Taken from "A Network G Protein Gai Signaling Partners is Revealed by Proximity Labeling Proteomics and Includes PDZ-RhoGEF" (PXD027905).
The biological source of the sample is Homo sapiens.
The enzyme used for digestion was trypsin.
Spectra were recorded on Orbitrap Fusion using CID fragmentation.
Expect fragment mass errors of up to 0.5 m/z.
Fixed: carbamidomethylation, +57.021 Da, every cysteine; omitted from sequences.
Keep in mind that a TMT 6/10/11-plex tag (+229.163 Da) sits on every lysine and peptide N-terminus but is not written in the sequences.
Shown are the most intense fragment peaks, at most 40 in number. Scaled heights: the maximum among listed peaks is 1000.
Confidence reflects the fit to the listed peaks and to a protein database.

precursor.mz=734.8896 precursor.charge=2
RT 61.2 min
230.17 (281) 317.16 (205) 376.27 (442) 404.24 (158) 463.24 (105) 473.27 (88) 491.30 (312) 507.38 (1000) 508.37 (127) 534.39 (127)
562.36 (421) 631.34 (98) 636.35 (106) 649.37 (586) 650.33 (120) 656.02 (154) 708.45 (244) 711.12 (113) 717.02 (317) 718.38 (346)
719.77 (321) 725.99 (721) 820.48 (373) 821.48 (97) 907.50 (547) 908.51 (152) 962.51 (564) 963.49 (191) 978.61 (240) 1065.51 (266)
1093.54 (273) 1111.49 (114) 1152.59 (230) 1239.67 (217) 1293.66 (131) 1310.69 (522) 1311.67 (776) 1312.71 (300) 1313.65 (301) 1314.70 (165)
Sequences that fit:
#1 SSSASSPEMK (confidence 99%)
PTMs: only the fixed ones | Monoisotopic mass: 1467.7645 Da | Precursor mass error: +0.1 ppm | Intensity explained: 69% | From protein: Serine/arginine repetitive matrix protein 2 (SRRM2, Q9UQ35) | Position in protein: 1419-1428 | Species: Homo sapiens | Observed mass: 1467.765 Da | Residues the ladder does not order: S6-P7
Peaks accounted for: 507.38 = y2 | 725.99 = prec-H2O^2 | 649.37 = b5 | 962.51 = b8 | 907.50 = y6 | 376.27 = y1 or a2 | 562.36 = b4 | 820.48 = y5 | 718.38 = b6-H2O | 491.30 = b3 | 1093.54 = b9 | 1065.51 = y8 | 708.45 = a6 | 978.61 = y7 | 1152.59 = y9 | 317.16 = b1 | 963.49 = b8 13C | 404.24 = b2 | 908.51 = y6 13C | 534.39 = a4 | 508.37 = y2 13C | 650.33 = b5 13C | 636.35 = y3 | 463.24 = a3 | 631.34 = b5-H2O | 821.48 = y5 13C | 473.27 = b3-H2O